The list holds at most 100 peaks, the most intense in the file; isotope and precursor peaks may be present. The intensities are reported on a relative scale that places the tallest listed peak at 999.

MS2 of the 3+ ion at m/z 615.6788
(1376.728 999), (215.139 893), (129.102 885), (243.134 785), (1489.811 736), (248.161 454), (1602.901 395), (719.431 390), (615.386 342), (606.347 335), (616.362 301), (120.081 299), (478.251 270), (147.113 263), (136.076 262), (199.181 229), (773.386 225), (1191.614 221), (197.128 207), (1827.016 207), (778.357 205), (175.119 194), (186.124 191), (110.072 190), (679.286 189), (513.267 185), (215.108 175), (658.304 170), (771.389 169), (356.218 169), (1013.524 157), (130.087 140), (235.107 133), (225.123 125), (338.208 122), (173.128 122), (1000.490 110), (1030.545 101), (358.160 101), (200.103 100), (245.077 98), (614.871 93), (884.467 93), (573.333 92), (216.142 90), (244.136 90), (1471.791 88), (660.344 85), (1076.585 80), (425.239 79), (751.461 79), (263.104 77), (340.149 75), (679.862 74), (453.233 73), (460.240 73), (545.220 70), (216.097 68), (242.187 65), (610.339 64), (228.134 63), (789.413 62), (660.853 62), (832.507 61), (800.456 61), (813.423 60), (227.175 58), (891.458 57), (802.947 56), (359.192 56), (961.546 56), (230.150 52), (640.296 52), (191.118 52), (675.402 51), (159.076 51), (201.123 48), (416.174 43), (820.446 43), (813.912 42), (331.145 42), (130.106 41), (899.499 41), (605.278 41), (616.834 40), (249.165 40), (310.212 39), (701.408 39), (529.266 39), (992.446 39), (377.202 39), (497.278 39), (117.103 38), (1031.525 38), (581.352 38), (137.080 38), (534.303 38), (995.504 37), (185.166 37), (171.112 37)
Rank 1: ELIIGKDDEILKTETK
Estimated probability: 99%
PTMs: none; Calculated monoisotopic mass: 1844.0143 Da; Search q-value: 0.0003; Protein: NAD(P)-binding domain-containing protein (LOC100824992, I1HMZ2); Protein's organism: Brachypodium distachyon; Observed mass: 1844.015 Da; Order not shown by the fragments: E1-L2, G5-K6
Annotated peaks: y1-H2O = 129.10, y1-NH3 = 130.09, y1-H2O iso1 = 130.11, y1 = 147.11, internal IG = 171.11, internal GK = 186.12, internal LI-CO = 199.18, a2 = 215.14, a2 iso1 = 216.14, b2-H2O = 225.12, internal LI = 227.18, y2-H2O = 230.15, internal LK = 242.19, b2 = 243.13, b2 iso1 = 244.14, internal DE = 245.08, y2 = 248.16, y2 iso1 = 249.17, b3-H2O = 338.21, internal DEI-H2O = 340.15, b3 = 356.22, internal DEI = 358.16, y3-H2O = 359.19, y3 = 377.20, y4-H2O = 460.24, y4 = 478.25, y13(3+) = 497.28, y5 = 606.35, y12-H2O(2+) = 679.86, y6 = 719.43, y7 = 832.51, b8 = 884.47, y8 = 961.55, b9-H2O = 995.50, b9 = 1013.52, y9 = 1076.59, y10 = 1191.61, y12 = 1376.73, y13-H2O = 1471.79, y13 = 1489.81, y14 = 1602.90

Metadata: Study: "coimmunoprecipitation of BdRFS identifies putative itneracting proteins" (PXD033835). Organism(s): Brachypodium distachyon. Conditions of this sample: material: leaf; health: healthy; extract: co-immunoprecipitation eluate, in-gel trypsin digest. The proteins underwent trypsin digestion. Spectra from Q Exactive HF. The peak lists were processed by MaxQuant, which moves fragments of known charge to their 1+ m/z.